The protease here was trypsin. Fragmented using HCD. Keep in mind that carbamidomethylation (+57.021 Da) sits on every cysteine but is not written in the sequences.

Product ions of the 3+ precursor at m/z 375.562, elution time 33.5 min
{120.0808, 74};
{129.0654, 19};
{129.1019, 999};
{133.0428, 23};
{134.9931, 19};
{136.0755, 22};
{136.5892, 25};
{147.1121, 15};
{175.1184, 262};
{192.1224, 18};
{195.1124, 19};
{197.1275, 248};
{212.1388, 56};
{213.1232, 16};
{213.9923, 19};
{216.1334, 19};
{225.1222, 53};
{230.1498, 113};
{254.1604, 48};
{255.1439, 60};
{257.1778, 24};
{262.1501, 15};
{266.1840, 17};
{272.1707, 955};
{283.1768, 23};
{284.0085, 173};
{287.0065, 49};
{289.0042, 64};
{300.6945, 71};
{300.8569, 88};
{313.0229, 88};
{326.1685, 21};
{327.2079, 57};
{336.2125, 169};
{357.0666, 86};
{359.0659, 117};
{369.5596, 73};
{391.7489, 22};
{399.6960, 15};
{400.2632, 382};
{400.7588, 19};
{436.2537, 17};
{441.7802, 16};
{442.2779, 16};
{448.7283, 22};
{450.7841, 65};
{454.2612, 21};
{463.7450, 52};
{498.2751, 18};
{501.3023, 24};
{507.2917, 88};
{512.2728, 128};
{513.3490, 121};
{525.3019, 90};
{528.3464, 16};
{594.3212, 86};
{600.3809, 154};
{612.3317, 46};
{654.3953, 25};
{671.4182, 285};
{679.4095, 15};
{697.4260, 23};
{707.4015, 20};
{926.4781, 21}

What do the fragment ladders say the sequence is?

The neutral mass calculated from the precursor m/z 375.562 and charge 3+ is 1123.664 Da.

We read the y series from the C-terminus, starting from water plus a proton (19.018):
y1 175.1184: +156.1006 = R
y2 272.1707: +97.0523 = P
y3 400.2632: +128.0925 = K
y4 513.3490: +113.0858 = L/I
y5 600.3809: +87.0319 = S
y6 671.4182: +71.0373 = A
End of the y ladder to MH+: 453.25 = residues left unassigned

b series read N-terminus first; origin at a proton (1.007):
b ion 225.1222: +224.1149 = residues left unassigned
b ion 326.1685: +101.0463 = T
b ion 454.2612: +128.0927 = K
b ion 525.3019: +71.0407 = A
b ion 612.3317: +87.0298 = S

These steps get as far as [224.1149]TKASLKPR, leaving the gaps open. Leu and Ile weigh the same, so both are written L.

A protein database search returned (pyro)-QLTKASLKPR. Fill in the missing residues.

The gap of 224.1149 is (pyro)-QL, calculated 224.116.
Total: 1123.671 Da calculated, 1123.664 Da from the precursor.

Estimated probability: 99%
Peak labels: 272.1707 y2, 400.2632 y3, 671.4182 y6, 175.1184 y1, 197.1275 a2, 336.2125 y6++, 600.3809 y5, 513.3490 y4, 230.1498 int TK, 525.3019 b5, 507.2917 b5-H2O, 300.8569 y8+++, 594.3212 b6-H2O, 369.5596 precursor-H2O+++, 300.6945 y5++, 450.7841 y8++, 255.1439 y2-NH3, 327.2079 y6-H2O++, 212.1388 int TK-H2O, 225.1222 b2, 254.1604 y2-H2O, 612.3317 b6, 654.3953 y6-NH3, 136.5892 y2++, 257.1778 y4++, 391.7489 y7-NH3++, 454.2612 b4, 326.1685 b3, 707.4015 b7-H2O, 192.1224 y3-NH3++, 436.2537 b4-H2O, 442.2779 y8-H2O++ M+1, 441.7802 y8-H2O++